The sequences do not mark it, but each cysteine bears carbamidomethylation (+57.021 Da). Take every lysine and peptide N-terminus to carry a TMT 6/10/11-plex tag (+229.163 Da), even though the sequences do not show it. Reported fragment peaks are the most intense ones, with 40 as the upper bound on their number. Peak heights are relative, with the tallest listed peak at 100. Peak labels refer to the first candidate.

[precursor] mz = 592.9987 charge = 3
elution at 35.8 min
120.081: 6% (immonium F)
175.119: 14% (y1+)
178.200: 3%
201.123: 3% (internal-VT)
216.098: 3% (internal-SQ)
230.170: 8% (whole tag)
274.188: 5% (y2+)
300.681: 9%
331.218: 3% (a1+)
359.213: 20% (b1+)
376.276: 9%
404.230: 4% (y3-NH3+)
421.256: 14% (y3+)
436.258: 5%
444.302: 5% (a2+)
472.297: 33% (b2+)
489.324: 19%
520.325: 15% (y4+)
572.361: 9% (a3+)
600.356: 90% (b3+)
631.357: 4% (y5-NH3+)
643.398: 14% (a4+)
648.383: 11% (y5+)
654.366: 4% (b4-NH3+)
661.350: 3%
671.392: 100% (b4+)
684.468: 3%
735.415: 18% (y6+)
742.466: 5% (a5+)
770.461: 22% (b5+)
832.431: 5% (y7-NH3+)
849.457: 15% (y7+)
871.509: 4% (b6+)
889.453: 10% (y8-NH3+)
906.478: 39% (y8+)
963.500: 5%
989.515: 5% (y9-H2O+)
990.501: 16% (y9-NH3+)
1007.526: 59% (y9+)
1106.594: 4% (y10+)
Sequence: EIQAVTGNSQVFVR - confident
Formula: C75[13C]4H130N21[15N]O24
Monoisotopic mass: 1775.9733 Da
Precursor error: +0.6 ppm
Intensity explained: 91%
Cleavages seen: 13 of 13
From protein: Retinol dehydrogenase 11 (Rdh11, Q9QYF1)
Protein positions: 81-94
Taxon: Mus musculus
Observed mass: 1775.974 Da
Order not fixed by the main ion series: none

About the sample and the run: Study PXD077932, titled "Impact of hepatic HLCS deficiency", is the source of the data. The sample material stems from Mus musculus. Sample details: run type: fraction series; material: liver; genotype: Hlcs floxed; time: 24 h fasted; tmt mix: eGFP-injected control and iCre-injected Hlcs liver knockout; fraction: 1. Cleavage enzyme: trypsin. The mass spectrometer used was Orbitrap Fusion Lumos, with HCD as the fragmentation method.